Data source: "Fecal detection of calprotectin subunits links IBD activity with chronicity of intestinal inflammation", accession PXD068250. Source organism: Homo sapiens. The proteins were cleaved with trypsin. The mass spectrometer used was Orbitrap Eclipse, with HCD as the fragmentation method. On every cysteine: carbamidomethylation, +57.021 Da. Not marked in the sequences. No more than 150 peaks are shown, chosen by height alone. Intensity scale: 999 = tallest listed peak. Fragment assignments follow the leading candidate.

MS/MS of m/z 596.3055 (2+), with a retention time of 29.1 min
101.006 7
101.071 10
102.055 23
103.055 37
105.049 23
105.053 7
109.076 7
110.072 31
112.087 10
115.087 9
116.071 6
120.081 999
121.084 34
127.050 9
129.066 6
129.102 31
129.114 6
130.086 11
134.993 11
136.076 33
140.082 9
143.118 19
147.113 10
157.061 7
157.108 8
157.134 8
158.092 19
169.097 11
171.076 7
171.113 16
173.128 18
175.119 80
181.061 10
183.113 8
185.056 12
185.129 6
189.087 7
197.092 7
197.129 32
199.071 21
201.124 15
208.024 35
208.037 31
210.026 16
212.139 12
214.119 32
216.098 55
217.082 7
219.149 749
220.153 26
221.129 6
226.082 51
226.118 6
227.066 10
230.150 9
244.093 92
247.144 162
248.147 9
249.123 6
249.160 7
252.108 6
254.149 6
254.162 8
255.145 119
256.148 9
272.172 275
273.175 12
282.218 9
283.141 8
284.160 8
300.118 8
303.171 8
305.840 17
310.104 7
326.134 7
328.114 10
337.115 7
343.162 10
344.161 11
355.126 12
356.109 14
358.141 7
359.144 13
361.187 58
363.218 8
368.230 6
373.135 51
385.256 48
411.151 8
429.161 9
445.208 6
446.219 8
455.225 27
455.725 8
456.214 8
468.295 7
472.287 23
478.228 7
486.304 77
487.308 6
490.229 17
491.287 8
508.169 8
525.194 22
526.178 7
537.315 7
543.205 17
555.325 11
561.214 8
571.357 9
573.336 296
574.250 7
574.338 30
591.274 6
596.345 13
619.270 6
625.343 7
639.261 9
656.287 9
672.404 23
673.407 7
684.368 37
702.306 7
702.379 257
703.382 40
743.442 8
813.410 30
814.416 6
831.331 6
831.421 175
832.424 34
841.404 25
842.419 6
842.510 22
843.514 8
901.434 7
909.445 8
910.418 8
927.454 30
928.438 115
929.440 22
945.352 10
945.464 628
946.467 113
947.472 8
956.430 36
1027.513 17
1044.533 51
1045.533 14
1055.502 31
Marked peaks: 175.119 [y1], 272.172 [y2], 385.256 [y3], 486.304 [y4], 573.336 [y5], 702.379 [y6], 831.421 [y7], 945.464 [y8], 1044.533 [y9], 247.144 [b2], 361.187 [b3], 490.229 [b4], 619.270 [b5], 157.108 [y1-H2O], 158.092 [y1-NH3], 254.162 [y2-H2O], 255.145 [y2-NH3], 368.230 [y3-NH3], 468.295 [y4-H2O], 555.325 [y5-H2O], 684.368 [y6-H2O], 813.410 [y7-H2O], 927.454 [y8-H2O], 928.438 [y8-NH3], 1027.513 [y9-NH3], 344.161 [b3-NH3], 219.149 [a2], 591.274 [a5], 171.076 [internal-ST-H2O], 189.087 [internal-ST], 199.071 [internal-ES-H2O], 214.119 [internal-VN], 216.098 [internal-NE-CO], 217.082 [internal-ES], 226.082 [internal-NE-H2O], 244.093 [internal-NE], 343.162 [internal-VNE], 355.126 [internal-NEE-H2O], 373.135 [internal-NEE], 102.055 [Imm-E], 112.087 [Imm-R-NH3], 120.081 [Imm-F], 129.114 [Imm-R], 121.084 [Imm-F isotope], 220.153 [a2 isotope], 248.147 [b2 isotope], 256.148 [y2-NH3 isotope], 273.175 [y2 isotope], 487.308 [y4 isotope], 574.338 [y5 isotope], 703.382 [y6 isotope], 814.416 [y7-H2O isotope], 832.424 [y7 isotope], 929.440 [y8-NH3 isotope], 946.467 [y8 isotope], 947.472 [y8 2nd isotope], 1045.533 [y9 isotope]
Candidate sequences: {"FVNEESTIPR": "firm, 99%"}
Mods: none
Monoisotopic mass: 1190.5932 Da
Bond coverage: 9 of 9
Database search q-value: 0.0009
Protein: Polymeric immunoglobulin receptor (PIGR, P01833)
Protein positions: 345-354
Taxon: Homo sapiens
Measured neutral mass: 1190.596 Da
Peptide ends: one end was not made by the enzyme
Order taken from the database: none